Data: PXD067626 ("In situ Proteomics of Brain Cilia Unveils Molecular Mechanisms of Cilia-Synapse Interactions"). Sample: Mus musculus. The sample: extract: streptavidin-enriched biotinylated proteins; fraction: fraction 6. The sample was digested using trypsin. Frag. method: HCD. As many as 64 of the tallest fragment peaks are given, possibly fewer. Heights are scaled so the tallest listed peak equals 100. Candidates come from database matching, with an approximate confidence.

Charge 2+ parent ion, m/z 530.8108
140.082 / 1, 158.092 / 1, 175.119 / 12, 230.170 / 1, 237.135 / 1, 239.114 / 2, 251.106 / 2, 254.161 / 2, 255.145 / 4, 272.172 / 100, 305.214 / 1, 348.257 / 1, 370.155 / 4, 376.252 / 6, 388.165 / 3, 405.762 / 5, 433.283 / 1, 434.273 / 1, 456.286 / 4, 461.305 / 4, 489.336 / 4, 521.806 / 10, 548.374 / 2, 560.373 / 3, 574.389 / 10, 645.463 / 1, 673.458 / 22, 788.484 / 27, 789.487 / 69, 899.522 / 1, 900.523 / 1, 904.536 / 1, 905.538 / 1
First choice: (tmtpro)-GVIVHTM
Confidence in the match: 98%
Molecular formula: C41[13C]7H82N10[15N]2O12S; Theoretical neutral mass: 1059.6071 Da; Precursor error: -0.1 ppm; Bonds covered: 5 of 6; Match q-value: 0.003; Protein match: Fatty acid CoA ligase Acsl3 (Acsl3, Q9CZW4); Species: Mus musculus; Neutral mass: 1059.607 Da; Specificity: one end was not made by the enzyme; Residues the ladder does not order: G1-V2
Annotated peaks:
251.11 → y2
388.17 → y3
461.31 → b2
574.39 → b3
673.46 → b4
405.76 → b5²⁺
456.29 → b6²⁺
370.16 → y3-H2O
645.46 → a4
521.81 → precursor-H2O²⁺
305.21 → intact tag